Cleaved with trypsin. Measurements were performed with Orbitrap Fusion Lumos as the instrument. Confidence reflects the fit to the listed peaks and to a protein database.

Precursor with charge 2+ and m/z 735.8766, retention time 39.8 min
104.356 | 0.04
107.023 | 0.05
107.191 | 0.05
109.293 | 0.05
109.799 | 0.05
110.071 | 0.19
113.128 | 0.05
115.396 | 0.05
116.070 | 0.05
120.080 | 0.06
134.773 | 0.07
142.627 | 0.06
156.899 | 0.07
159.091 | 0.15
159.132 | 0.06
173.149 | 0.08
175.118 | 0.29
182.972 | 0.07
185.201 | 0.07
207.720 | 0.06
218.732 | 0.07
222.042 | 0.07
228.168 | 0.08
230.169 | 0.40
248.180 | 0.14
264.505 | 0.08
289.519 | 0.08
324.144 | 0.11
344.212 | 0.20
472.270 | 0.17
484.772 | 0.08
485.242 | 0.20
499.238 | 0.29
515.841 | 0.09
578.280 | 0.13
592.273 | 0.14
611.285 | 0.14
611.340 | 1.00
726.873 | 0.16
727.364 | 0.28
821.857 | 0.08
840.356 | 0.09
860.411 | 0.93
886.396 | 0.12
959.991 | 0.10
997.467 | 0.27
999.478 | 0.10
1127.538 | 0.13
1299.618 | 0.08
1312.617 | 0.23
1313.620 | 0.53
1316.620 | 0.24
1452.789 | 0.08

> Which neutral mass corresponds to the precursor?
Computed: 1469.739 Da. Method: (m/z − 1.00728) × 2.

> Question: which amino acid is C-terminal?
R, that is, arginine.

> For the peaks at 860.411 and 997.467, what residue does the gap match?
The gap amounts to 137.056; the matching residue is histidine (H) at residue mass 137.059.

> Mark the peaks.
175.118 -> y1 +R | 611.340 -> y4 +HWI | 886.396 -> y6 +C[+57.0215]D | 999.478 -> y7 +L | 1127.538 -> y8 +Q | 344.212 -> b1 +[+229.1629]-N | 472.270 -> b2 +Q | 860.411 -> b5 +LC[+57.0215]D | 997.467 -> b6 +H | 499.238 -> b6++ | 592.273 -> b7++ +W | 726.873 -> precursor-H2O++ | 727.364 -> precursor-NH3++ | 324.144 -> int(HW) | 110.071 -> Imm-H | 159.091 -> Imm-W | 230.169 -> tag ion

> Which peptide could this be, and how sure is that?
[+229.1629]-NQLC[+57.0215]DHWIR (0.99)